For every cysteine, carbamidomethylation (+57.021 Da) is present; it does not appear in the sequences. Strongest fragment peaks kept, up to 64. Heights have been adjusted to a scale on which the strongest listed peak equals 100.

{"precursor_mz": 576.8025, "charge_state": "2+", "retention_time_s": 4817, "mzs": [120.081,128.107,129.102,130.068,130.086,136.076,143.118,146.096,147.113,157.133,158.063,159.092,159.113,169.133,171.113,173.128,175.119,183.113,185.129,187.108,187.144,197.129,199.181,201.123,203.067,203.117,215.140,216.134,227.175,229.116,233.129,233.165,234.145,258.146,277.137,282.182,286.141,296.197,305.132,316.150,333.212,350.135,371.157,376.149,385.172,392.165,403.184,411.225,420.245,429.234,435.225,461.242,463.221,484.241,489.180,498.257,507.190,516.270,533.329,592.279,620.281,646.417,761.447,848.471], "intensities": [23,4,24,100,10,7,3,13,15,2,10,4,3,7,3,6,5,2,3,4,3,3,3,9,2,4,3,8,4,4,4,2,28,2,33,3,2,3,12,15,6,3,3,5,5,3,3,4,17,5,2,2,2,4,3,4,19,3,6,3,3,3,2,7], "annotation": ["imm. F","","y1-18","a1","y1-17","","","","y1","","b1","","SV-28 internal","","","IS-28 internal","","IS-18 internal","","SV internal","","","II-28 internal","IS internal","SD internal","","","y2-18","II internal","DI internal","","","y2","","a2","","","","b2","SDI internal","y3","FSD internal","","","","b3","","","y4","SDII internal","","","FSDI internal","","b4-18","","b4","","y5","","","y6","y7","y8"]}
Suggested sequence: [+26.0157]-MFSDIISVSK [good]
Monoisotopic mass: 1151.5896 Da
Explained intensity: 77%
Bond coverage: 9 of 9
Protein: TldD/PmbA family protein (TDE_1292, Q73N63)
Species: Treponema denticola

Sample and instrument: Sample source (organism): Treponema denticola ATCC 35405. Label-free proteomics of Treponema denticola outer membrane vesicles and cellular fractions to localise outer membrane proteins and lipoproteins. Whole cell samples are compared with other fractions across replicates. Conditions of this sample: strain: ATCC 35405. Digestion protease: trypsin. The experiment used Q Exactive as its mass spectrometer.